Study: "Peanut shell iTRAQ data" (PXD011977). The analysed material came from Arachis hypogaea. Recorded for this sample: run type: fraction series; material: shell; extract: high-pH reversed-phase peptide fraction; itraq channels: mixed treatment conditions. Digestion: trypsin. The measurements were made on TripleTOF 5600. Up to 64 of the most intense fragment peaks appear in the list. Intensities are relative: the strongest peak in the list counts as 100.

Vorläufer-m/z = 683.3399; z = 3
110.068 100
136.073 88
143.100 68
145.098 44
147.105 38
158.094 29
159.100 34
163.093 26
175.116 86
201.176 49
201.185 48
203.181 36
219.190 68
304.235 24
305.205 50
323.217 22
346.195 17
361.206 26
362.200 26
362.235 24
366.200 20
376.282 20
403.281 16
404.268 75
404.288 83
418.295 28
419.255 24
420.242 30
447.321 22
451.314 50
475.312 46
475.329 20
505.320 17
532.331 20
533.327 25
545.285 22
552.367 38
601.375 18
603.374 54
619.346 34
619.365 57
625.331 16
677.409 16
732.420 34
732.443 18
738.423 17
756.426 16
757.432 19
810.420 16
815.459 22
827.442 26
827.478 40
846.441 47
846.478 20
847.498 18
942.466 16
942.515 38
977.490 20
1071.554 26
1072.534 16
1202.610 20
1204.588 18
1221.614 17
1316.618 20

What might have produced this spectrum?
[iTRAQ8plex]-VAQENMEDAHSLIMR
How sure: 99%
Next best: none

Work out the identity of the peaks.
175.116 y1; 532.331 y4; 619.365 y5; 756.426 y6; 827.442 y7; 942.466 y8; 1316.618 y11; 404.288 b1; 475.312 b2; 603.374 b3; 732.420 b4; 846.478 b5; 977.490 b6; 158.094 y1-NH3; 810.420 y7-NH3; 376.282 a1; 447.321 a2

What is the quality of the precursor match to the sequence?
Calculation gives m/z 683.3451, hence an error of -7.6 ppm.

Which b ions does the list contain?
b1, b2, b3, b4, b5 and b6.

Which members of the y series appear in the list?
y1, y4, y5, y6, y7, y8 and y11.